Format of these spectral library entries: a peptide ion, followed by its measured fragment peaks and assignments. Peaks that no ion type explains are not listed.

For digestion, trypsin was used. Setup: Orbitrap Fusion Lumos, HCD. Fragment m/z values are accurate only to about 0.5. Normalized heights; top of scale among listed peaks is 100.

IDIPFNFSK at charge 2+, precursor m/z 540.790
201.1 8 a2
217.2 4 y2-NH3
229.1 21 b2
370.3 15 y6++
381.3 3 y3
427.0 7 y7++
478.3 10 y4-NH3
495.3 10 y4
496.3 5 y4 iso1
642.4 8 y5
643.4 4 y5 iso1
722.3 4 y6-NH3
739.4 100 y6
740.4 46 y6 iso1
852.5 14 y7
853.5 7 y7 iso1
967.6 14 y8
968.5 6 y8 iso1
Chance of being right: 0.99

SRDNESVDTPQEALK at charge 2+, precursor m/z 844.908
226.2 16 b2-H2O
260.2 19 y2
331.3 20 y3 or a3
460.3 16 y4
602.4 15 b5
615.5 18 b11++
680.0 37 b12++
685.5 34 y6
715.6 19 b13++
786.6 34 y7
787.5 13 y7 iso1
788.5 22 b7
836.3 37 p-H2O++
903.5 100 b8
904.4 34 b8 iso1
986.5 16 b9-H2O
1004.5 95 b9
1005.5 36 b9 iso1
1229.6 19 b11
1230.6 12 b11 iso1
1330.7 12 y12
1358.6 32 b12
1359.6 17 b12 iso1
1401.7 12 a13
1429.7 39 b13
1430.7 25 b13 iso1
1514.8 15 a14
1542.7 29 b14
1543.7 14 b14 iso1
Chance of being right: 0.99